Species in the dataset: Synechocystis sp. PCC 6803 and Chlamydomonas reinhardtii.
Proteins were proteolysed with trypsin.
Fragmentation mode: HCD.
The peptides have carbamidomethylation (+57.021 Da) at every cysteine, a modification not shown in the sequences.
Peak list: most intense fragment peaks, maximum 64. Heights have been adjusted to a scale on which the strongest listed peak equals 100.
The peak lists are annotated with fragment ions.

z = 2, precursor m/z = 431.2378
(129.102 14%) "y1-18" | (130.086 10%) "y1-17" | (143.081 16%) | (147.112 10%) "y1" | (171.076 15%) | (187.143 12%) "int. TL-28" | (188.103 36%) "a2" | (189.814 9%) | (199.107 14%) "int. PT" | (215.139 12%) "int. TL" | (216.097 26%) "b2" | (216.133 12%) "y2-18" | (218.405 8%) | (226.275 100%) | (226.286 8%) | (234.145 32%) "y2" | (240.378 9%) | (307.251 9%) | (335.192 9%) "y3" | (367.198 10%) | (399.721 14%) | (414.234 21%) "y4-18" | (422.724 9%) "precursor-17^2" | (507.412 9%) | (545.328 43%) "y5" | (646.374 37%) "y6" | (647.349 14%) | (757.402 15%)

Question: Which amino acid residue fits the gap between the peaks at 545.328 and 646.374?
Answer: A difference of 101.046 is observed; it matches threonine (T), residue mass 101.048.

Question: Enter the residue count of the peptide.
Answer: Length: 8 residues.

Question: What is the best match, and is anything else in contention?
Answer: NTTLPTSK (near certain)

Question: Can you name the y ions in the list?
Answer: y1, y2, y3, y5 and y6.

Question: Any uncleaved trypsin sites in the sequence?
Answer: No missed sites.